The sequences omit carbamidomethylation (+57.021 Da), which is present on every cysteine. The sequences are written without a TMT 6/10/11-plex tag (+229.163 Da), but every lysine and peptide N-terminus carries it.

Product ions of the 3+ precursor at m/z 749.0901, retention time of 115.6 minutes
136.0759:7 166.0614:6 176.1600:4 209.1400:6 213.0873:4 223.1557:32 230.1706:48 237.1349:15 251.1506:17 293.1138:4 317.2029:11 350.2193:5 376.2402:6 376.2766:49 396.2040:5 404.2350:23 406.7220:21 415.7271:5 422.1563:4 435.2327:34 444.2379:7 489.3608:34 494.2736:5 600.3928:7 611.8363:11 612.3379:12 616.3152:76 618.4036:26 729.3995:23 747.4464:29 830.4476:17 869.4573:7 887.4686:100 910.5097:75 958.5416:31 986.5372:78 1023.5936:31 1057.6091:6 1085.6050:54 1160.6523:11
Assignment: SSPDLTGVVHIYEELK - very strong
Modified residues: only the fixed ones | Elemental formula: C96[13C]8H167N21[15N]2O31 | Calculated mass: 2244.2407 Da | Intensity explained: 91% | Bond coverage: 14 of 15 | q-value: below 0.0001 | Protein's organism: Mus musculus
Fragment annotation: 136.0759 imm(Y), 209.1400 internal VH-28, 213.0873 internal PD, 223.1557 internal HI-28, 230.1706 intact tag, 237.1349 internal VH, 251.1506 internal HI, 293.1138 internal YE, 317.2029 b1, 350.2193 internal VHI, 376.2402 a2, 376.2766 y1, 404.2350 b2, 422.1563 internal YEE, 489.3608 y2, 600.3928 y3-18, 611.8363 b10^2, 612.3379 b10^2 M+1, 616.3152 b4, 618.4036 y3, 729.3995 b5, 747.4464 y4, 830.4476 b6, 869.4573 b7-18, 887.4686 b7, 910.5097 y5, 958.5416 a8, 986.5372 b8, 1023.5936 y6, 1057.6091 a9, 1085.6050 b9, 1160.6523 y7

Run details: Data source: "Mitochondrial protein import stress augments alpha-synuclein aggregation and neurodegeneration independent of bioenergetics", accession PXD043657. Sample species: Mus musculus. Experimental condition: material: spinal cord, Triton X-100 insoluble fraction; extract: 0.5% Triton X-100 insoluble fraction. The protein sample was treated with trypsin for digestion. Data were collected on Orbitrap Fusion Lumos.